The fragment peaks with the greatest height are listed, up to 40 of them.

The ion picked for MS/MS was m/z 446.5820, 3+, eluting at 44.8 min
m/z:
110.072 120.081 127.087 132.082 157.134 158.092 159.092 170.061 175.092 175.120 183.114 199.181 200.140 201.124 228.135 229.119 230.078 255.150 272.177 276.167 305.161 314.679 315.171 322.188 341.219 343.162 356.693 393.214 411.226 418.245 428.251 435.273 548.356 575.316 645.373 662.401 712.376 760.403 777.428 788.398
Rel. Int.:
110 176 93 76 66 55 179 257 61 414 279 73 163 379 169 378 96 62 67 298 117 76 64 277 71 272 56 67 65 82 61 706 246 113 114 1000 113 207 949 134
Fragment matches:
- H immonium, 110.072
- y1-NH3, 158.092
- W immonium, 159.092
- y1, 175.120
- a2, 272.177
- y2, 276.167
- y6++, 356.693
- y5, 575.316
- y6, 712.376
Matches:
1. WLLNVHAIDTR [strong, 90%]
Mods: none; Elemental formula: C61H96N18O16; Theoretical neutral mass: 1336.7252 Da; Error: -0.7 ppm; Intensity explained: 17%; Bonds covered: 4 of 10; Measured neutral mass: 1336.724 Da
Probable co-eluting peptide: LDNILFR [z=2] - b2 229.119, y2 322.188, b3 343.162, y3 435.273, y4 548.356, y5 662.401, y6 777.428

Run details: Protein cleavage by trypsin. Tandem mass spectra were obtained by HCD.